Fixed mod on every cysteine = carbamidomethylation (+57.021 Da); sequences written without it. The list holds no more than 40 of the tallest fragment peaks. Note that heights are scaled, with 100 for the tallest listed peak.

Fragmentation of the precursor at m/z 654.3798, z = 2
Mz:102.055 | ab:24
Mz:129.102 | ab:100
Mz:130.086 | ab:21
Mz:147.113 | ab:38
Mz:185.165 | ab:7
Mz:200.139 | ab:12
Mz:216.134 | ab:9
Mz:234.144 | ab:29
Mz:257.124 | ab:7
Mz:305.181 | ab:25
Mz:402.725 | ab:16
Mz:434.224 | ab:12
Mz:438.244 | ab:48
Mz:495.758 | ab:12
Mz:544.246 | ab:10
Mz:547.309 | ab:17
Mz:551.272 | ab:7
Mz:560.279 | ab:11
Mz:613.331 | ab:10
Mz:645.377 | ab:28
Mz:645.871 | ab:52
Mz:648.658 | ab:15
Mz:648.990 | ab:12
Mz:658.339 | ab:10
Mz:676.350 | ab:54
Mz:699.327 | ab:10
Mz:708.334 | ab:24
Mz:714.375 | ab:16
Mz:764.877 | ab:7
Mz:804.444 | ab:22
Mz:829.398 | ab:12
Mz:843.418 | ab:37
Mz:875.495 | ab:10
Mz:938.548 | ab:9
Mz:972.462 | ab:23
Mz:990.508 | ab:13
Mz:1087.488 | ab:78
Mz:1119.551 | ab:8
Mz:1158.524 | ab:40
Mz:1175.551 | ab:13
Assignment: QQIAGLAPTRPR
Reliability: 60%
Ions assigned: 938.548 = y9, 257.124 = b2, 645.377 = precursor-H2O(2+), 645.871 = precursor-NH3(2+)
Probably mixed in: VLRDETEEDAKEIEASK (3+), giving 147.113 = y1, 234.144 = y2, 305.181 = y3, 434.224 = y4, 547.309 = y5, 613.331 = b5, 676.350 = y6, 714.375 = b6, 804.444 = y7, 843.418 = b7, 972.462 = b8, 990.508 = y9, 1087.488 = b9, 1119.551 = y10, 1158.524 = b10

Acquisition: The proteins were cleaved with trypsin. These are HCD spectra acquired on Orbitrap Exploris 480.